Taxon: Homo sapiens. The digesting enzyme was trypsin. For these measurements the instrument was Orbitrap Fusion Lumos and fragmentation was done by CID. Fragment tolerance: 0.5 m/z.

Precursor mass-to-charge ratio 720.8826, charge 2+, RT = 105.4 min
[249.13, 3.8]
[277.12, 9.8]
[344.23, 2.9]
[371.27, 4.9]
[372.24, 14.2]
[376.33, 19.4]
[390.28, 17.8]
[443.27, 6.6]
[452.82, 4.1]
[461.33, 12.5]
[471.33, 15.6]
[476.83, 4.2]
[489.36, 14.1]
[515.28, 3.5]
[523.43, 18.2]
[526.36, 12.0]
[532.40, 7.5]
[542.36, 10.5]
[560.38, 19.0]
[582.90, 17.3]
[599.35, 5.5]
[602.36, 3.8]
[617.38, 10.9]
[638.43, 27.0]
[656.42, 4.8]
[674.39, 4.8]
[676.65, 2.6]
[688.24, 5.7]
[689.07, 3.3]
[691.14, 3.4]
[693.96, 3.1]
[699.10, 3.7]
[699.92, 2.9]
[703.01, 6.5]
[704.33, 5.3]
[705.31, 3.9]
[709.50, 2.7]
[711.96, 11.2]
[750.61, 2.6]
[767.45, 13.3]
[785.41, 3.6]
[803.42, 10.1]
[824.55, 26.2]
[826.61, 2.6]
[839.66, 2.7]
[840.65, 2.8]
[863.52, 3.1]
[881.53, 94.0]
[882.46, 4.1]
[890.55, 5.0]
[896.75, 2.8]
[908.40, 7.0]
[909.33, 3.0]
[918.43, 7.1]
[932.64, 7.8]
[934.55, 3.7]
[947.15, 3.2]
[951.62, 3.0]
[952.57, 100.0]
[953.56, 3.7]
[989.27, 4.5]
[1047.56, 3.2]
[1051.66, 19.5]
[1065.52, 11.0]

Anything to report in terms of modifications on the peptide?
Yes, the peptide has a TMT 6/10/11-plex tag on K11.

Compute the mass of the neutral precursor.
First m/z − 1.00728, then × 2: 1439.751 Da.

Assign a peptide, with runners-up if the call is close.
* EFLVAGGEDFK(tmt) - high

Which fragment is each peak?
y1 = 376.33, y2 = 523.43, y3 = 638.43, y4 = 767.45, y5 = 824.55, y6 = 881.53, y7 = 952.57, y7^2 = 476.83, y8 = 1051.66, y8^2 = 526.36, y9^2 = 582.90, b2 = 277.12, b3 = 390.28, b4 = 489.36, b5 = 560.38, b6 = 617.38, b7 = 674.39, b8 = 803.42, b9 = 918.43, b10 = 1065.52, y6-H2O = 863.52, y7-H2O = 934.55, b3-H2O = 372.24, b4-H2O = 471.33, b5-H2O = 542.36, b6-H2O = 599.35, b8-H2O = 785.41, b10-H2O = 1047.56, a2 = 249.13, a4 = 461.33, a5 = 532.40, prec-H2O^2 = 711.96, y6 isotope = 882.46, y7 isotope = 953.56